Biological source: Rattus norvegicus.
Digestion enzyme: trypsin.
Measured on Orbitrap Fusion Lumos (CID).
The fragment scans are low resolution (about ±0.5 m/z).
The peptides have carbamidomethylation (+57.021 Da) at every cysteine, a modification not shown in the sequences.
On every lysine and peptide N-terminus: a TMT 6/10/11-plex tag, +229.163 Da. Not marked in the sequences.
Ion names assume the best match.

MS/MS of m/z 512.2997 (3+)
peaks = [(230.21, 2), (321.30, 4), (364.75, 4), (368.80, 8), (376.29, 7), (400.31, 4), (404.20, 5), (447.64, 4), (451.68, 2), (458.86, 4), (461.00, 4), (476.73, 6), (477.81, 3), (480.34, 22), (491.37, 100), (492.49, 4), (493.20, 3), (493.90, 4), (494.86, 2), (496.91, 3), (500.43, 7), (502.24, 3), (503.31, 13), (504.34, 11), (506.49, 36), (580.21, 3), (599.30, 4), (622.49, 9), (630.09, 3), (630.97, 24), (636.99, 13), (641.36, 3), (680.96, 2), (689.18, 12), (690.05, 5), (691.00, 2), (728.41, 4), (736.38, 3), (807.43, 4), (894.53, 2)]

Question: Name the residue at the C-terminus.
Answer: Lysine, i.e. K.

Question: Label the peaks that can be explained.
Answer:
mz,ion
376.29,y1 +K
504.34,y2 +Q
641.36,y3 +H
728.41,y4 +S
364.75,y4^2+
400.31,y5^2+ +A
599.30,b3 +QLQ
736.38,b4 +H
368.80,b4^2+
807.43,b5 +A
404.20,b5^2+
894.53,b6 +S
506.49,parent-H2O^3+

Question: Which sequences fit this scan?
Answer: QLQHASHQK
Certainty: very strong

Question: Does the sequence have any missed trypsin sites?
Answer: Missed sites: 0.

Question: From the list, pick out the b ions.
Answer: b3, b4, b5 and b6.